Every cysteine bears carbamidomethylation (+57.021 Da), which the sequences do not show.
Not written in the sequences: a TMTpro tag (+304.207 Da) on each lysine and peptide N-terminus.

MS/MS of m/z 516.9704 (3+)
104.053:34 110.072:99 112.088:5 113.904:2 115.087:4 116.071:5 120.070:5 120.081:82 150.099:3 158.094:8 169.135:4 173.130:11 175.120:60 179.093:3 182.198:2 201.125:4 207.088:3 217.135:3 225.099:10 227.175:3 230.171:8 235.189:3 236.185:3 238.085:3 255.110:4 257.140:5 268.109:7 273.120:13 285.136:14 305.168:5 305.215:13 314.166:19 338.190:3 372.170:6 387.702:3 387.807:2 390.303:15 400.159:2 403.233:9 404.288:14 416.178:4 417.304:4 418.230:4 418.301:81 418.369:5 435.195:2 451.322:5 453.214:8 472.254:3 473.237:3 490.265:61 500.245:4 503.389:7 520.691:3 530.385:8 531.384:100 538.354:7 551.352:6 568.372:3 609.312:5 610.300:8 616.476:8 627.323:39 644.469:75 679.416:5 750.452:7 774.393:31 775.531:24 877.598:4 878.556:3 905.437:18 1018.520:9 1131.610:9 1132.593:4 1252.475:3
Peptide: LLLMFHSLDR (99%)
PTMs: only the fixed ones
Calculated monoisotopic mass: 1547.8819 Da
Explained intensity: 82%
Backbone bonds with an ion: 8 of 9
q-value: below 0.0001
From protein: Mitochondrial adenyl nucleotide antiporter SLC25A23 (Slc25a23, Q6GQS1)
Order taken from the database: L8-D9
Fragment ions:
104.053: imm M
110.072: imm H
112.088: imm R-NH3
120.081: imm F
158.094: y1-NH3
173.130: int SL-CO
175.120: y1
201.125: int SL
207.088: int HS-H2O
225.099: int HS
227.175: int LL
257.140: int FH-CO
273.120: y2-NH3
285.136: int FH
305.215: whole tag
314.166: y5 2+
372.170: int FHS
387.702: y6 2+
390.303: a1
403.233: y3
416.178: int MFH
418.301: b1
453.214: int HSLD
472.254: y4-H2O
473.237: y4-NH3
490.265: y4
503.389: a2
531.384: b2
609.312: y5-H2O
610.300: y5-NH3
616.476: a3
627.323: y5
644.469: b3
774.393: y6
905.437: y7
1018.520: y8
1131.610: y9

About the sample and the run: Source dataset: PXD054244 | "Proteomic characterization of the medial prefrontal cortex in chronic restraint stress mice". Species of origin: Mus musculus. Sample details: material: medial prefrontal cortex. The peptides come from proteins digested with trypsin. Instrument = Orbitrap Fusion Lumos.